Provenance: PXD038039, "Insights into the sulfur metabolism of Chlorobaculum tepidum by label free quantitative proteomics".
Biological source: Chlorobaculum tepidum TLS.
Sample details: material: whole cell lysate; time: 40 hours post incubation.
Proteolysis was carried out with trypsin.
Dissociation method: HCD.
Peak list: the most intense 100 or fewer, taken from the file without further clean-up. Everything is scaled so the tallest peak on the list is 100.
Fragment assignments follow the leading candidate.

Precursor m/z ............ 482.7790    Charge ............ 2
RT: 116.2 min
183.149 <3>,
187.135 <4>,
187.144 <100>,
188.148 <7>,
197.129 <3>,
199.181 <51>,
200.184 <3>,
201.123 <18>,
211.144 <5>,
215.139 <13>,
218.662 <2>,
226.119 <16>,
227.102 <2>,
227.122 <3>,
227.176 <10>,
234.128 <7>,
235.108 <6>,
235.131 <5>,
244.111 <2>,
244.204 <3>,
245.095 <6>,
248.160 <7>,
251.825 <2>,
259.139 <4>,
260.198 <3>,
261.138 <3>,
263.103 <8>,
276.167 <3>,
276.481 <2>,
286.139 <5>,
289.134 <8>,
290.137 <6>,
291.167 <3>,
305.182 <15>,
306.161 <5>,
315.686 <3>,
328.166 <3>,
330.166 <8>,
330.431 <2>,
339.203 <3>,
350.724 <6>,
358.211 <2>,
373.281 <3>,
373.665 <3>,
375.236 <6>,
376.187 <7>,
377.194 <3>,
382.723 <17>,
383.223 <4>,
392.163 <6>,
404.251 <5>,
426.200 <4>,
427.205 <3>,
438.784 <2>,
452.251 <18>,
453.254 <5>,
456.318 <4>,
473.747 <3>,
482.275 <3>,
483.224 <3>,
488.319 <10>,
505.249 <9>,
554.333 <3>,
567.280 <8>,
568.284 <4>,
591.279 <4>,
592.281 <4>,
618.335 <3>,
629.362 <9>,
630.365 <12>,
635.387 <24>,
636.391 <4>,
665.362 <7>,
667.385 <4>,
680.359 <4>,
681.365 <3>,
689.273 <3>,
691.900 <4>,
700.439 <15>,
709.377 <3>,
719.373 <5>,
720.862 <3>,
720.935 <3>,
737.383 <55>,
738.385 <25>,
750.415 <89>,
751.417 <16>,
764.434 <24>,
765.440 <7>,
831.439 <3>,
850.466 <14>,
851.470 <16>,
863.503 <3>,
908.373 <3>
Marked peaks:
| m/z | ion |
|---|---|
| 187.14 | a2 |
| 750.42 | y6 |
| 635.39 | y5 |
| 751.42 | y6 isotope |
| 215.14 | b2 |
| 488.32 | y4 |
| 330.17 | b3 |
| 376.19 | int(IDF) |
| 188.15 | a2 isotope |
| 375.24 | y3 |
| 636.39 | y5 isotope |
| 259.14 | y2-NH3 |
| 377.19 | int(IDF) isotope |
| 276.17 | y2 |
| 863.50 | y7 |
| 197.13 | b2-H2O |
| 358.21 | y3-NH3 |
Interpretation: TIDFLVTR - 0.99
Formula: C44H73N11O13
Theoretical neutral mass: 963.5389 Da
Error: +4.7 ppm
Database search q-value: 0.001
From protein: Carboxyl-terminal protease (ctpA-1, Q8KD83)
Residues: 163-170
Species: Chlorobaculum tepidum
Likely interfering peptide: IIGIDFGTK, 2+, precursor 482.28. Ions: b2 227.18, y2 248.16, y3 305.18, y4 452.25, y5 567.28, y6 680.36, y7 737.38, y8 850.47